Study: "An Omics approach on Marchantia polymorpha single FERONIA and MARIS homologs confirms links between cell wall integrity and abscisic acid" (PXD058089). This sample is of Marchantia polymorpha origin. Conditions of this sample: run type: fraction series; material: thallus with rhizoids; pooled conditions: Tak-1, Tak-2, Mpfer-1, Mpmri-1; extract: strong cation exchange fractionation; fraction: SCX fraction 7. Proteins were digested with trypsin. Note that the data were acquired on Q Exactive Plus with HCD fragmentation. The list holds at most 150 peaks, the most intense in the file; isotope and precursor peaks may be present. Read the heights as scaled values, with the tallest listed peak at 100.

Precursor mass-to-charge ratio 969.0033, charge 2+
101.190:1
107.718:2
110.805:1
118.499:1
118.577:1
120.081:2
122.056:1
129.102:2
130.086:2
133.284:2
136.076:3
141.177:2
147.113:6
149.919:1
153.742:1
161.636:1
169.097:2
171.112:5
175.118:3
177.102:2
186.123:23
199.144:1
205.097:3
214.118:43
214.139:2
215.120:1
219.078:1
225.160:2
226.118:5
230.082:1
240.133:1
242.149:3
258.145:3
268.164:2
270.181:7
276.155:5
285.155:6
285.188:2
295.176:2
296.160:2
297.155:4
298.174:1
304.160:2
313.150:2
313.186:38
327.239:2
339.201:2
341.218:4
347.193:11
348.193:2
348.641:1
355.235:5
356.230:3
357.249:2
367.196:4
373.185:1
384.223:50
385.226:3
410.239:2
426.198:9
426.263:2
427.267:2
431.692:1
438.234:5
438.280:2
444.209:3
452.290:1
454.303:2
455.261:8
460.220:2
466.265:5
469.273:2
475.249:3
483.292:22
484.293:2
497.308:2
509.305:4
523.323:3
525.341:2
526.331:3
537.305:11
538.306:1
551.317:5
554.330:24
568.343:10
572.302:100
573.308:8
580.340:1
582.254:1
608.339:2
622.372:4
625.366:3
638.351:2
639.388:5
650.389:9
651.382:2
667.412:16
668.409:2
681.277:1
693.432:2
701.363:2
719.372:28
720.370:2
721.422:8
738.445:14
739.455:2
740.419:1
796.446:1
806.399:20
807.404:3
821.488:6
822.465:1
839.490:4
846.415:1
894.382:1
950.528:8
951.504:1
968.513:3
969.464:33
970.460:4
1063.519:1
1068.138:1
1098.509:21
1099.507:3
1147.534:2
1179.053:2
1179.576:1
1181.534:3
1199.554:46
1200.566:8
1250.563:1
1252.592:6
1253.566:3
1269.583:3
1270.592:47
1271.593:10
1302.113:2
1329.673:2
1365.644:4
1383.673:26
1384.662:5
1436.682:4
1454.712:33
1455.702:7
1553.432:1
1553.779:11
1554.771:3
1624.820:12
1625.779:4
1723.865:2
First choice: NVVAVALATEYSFPQAEK
Confidence: 99%
Mods: none
Elemental formula: C88H137N21O28
Error: -1.1 ppm
Intensity explained: 78%
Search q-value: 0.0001
Measured neutral mass: 1935.992 Da
Order taken from the database: N1-V2, E10-Y11
Peak assignments:
147.113  y1+
276.155  y2+
347.193  y3+
475.249  y4+
572.302  y5+
719.372  y6+
806.399  y7+
1098.509  y9+
1199.554  y10+
1270.592  y11+
1383.673  y12+
1454.712  y13+
1553.779  y14+
1624.820  y15+
214.118  b2+
313.186  b3+
384.223  b4+
483.292  b5+
554.330  b6+
667.412  b7+
738.445  b8+
839.490  b9+
129.102  y1-H2O+
130.086  y1-NH3+
258.145  y2-H2O+
701.363  y6-H2O+
1181.534  y10-H2O+
1252.592  y11-H2O+
1253.566  y11-NH3+
295.176  b3-H2O+
296.160  b3-NH3+
367.196  b4-NH3+
466.265  b5-NH3+
537.305  b6-NH3+
650.389  b7-NH3+
721.422  b8-NH3+
821.488  b9-H2O+
822.465  b9-NH3+
950.528  b10-H2O+
951.504  b10-NH3+
186.123  a2+
285.188  a3+
356.230  a4+
526.331  a6+
171.112  int. VA
199.144  int. VV
226.118  int. PQ
242.149  int. AVA
270.181  int. VVA
297.155  int. PQA
341.218  int. VAVA
355.235  int. AVAL
373.185  int. FPQ
426.198  int. PQAE
460.220  int. SFPQ
120.081  F immonium
136.076  Y immonium
215.120  b2+ iso1
348.193  y3+ iso1
385.226  b4+ iso1
484.293  b5+ iso1
538.306  b6-NH3+ iso1
573.308  y5+ iso1
668.409  b7+ iso1
720.370  y6+ iso1
739.455  b8+ iso1
807.404  y7+ iso1
1099.507  y9+ iso1
1200.566  y10+ iso1
1271.593  y11+ iso1
1554.771  y14+ iso1